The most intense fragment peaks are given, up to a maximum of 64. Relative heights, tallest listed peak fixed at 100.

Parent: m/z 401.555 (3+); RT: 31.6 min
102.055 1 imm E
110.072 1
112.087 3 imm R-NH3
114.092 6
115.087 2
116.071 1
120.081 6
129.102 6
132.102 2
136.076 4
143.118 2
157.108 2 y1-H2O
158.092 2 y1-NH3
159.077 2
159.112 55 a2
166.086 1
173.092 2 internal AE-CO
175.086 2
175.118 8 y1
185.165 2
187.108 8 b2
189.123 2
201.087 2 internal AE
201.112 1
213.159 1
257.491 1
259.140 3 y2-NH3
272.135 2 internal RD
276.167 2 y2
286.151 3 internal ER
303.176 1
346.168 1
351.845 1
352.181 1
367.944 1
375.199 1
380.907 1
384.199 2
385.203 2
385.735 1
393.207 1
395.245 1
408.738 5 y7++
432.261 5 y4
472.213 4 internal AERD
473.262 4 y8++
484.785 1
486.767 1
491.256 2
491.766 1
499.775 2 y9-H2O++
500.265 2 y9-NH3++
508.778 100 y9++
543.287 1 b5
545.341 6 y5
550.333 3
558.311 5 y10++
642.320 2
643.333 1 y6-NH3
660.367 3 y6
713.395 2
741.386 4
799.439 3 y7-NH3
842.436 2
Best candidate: SVAERDLGVTR
Match confidence: very high
Mods: none; Monoisotopic mass: 1201.6415 Da; Explained intensity: 75%; From protein: Plectin (PLEC, Q15149); Protein's organism: Homo sapiens; Precursor neutral mass: 1201.643 Da; Order not shown by the fragments: G8-V9

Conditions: The sample was obtained from Homo sapiens. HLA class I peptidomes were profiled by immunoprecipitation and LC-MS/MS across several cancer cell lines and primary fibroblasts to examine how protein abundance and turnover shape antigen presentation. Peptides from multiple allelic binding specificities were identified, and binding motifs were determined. Fragmented by HCD.